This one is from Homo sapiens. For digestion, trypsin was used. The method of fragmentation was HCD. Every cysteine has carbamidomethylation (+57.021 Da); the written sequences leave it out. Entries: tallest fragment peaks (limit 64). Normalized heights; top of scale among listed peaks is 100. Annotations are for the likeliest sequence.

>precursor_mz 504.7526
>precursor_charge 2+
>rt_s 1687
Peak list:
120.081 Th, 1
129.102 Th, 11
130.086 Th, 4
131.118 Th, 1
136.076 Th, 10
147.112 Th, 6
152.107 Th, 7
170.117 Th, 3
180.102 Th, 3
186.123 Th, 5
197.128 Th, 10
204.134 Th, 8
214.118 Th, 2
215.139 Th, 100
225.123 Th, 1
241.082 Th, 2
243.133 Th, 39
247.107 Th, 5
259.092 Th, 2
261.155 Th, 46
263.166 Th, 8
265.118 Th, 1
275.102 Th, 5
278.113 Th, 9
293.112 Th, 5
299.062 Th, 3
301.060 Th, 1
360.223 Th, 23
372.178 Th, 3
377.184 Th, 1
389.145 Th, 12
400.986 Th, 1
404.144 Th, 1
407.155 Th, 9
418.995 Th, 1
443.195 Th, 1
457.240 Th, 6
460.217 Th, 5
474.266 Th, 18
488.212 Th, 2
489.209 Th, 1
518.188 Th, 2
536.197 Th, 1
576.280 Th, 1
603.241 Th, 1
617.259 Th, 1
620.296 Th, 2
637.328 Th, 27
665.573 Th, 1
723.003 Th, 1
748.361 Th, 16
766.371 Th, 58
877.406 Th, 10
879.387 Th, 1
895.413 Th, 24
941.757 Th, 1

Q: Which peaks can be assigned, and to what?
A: y1-H2O = 129.10 | y1-NH3 = 130.09 | Imm-Y = 136.08 | y1 = 147.11 | y2-H2O = 186.12 | y2 = 204.13 | internal NV = 214.12 | a2 = 215.14 | b2-H2O = 225.12 | internal Q[Deamidated]E-H2O = 241.08 | b2 = 243.13 | internal Q[Deamidated]E = 259.09 | y3 = 261.16 | internal EY-CO = 265.12 | internal EY-H2O = 275.10 | internal YN = 278.11 | internal EY = 293.11 | y4 = 360.22 | b3 = 372.18 | internal YNV = 377.18 | internal EYN-H2O = 389.15 | internal EYN = 407.16 | y5-NH3 = 457.24 | y5 = 474.27 | internal Q[Deamidated]EYN = 536.20 | y6-NH3 = 620.30 | y6 = 637.33 | y7 = 766.37 | y8-H2O = 877.41 | y8 = 895.41

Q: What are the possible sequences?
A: LQ[Deamidated]EYNVGGK - 99%